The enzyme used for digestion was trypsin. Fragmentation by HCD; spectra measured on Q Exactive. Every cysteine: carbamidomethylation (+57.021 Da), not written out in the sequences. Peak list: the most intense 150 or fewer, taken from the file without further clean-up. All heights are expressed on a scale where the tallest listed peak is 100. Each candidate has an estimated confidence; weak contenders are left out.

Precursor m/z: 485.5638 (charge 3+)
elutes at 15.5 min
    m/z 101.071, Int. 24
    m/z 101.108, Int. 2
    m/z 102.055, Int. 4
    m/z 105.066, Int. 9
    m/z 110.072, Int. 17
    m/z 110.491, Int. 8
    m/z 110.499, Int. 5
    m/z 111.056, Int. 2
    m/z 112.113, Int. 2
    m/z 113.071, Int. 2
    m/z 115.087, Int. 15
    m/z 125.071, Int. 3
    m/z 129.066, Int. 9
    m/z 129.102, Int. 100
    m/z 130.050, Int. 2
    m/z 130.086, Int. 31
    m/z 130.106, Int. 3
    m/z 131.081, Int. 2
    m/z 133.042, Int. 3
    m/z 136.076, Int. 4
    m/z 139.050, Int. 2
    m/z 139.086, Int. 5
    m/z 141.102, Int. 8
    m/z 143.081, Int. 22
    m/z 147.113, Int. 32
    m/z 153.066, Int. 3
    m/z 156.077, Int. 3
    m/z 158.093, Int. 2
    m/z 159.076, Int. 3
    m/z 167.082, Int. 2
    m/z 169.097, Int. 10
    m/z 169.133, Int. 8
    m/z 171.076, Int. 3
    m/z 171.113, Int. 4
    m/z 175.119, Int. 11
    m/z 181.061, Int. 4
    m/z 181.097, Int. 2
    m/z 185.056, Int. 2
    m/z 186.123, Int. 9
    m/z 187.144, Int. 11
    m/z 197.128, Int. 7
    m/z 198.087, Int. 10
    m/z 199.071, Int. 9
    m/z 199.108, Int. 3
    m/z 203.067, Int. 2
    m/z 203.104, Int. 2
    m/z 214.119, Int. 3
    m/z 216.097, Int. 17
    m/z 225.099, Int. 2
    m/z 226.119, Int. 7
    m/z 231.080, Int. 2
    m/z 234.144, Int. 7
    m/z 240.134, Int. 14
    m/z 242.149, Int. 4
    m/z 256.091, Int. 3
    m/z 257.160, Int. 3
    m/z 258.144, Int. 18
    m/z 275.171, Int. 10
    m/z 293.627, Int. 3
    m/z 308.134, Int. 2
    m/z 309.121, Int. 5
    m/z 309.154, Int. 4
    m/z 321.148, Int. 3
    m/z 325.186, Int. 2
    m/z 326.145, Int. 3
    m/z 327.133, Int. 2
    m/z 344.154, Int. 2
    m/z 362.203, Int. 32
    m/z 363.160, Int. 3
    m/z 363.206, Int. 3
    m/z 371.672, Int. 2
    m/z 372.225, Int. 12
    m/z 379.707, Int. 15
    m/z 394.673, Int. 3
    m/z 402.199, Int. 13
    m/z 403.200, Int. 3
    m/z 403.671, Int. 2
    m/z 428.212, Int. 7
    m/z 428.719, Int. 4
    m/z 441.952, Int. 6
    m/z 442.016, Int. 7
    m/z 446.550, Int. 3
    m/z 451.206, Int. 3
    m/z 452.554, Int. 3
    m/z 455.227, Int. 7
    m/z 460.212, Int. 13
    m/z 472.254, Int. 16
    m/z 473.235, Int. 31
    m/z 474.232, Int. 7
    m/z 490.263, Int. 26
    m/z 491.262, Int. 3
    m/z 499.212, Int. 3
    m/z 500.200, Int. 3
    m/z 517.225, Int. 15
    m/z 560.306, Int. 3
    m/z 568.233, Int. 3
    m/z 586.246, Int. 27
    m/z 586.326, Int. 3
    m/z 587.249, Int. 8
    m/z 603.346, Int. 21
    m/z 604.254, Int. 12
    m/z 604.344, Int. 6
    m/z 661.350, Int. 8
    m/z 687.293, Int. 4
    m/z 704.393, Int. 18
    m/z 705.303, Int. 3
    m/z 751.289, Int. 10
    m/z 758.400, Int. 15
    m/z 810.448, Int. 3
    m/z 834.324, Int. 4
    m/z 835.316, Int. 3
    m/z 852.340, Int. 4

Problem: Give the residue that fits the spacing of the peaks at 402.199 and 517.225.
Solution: That is a gap of 115.026, so it matches aspartate (D) (residue mass 115.027).

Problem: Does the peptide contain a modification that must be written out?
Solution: Yep: oxidation on M7.

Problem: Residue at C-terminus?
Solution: Lysine [K].

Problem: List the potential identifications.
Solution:
1. KGTDDSM(ox)TLQSQK (prob. 99%)

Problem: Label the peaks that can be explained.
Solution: y1-H2O (129.102) | y1 (147.113) | y3 (362.203) | y4-NH3 (473.235) | y1-NH3 (130.086) | b6-H2O (586.246) | y4 (490.263) | Imm-Q (101.071) | y5 (603.346) | y6 (704.393) | y2-NH3 (258.144) | y4-H2O (472.254) | b5 (517.225) | b4 (402.199) | b6 (604.254) | y2 (275.171) | b7 (751.289) | b2-NH3 (169.097) | b2 (186.123) | b6-H2O iso1 (587.249) | y5 iso1 (604.344) | b8 (852.340) | b7-CH4SO (687.293) | b8-H2O (834.324) | y2-H2O (257.160) | b5-H2O (499.212) | int. QSQ-H2O (326.145) | b6-H2O^2 (293.627) | y4 iso1 (491.262) | y1-H2O iso1 (130.106) | b8-NH3 (835.316) | b5-NH3 (500.200) | y3 iso1 (363.206) | b4 iso1 (403.200) | int. QSQ (344.154) | a1 (101.108)

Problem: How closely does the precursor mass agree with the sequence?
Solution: The theoretical m/z is 485.5646, which gives an error of -1.6 ppm.

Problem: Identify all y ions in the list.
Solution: y1, y2, y3, y4, y5 and y6.

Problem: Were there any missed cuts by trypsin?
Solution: Yes: after K1 (1 in all).

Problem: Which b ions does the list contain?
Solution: b2, b4, b5, b6, b7 and b8.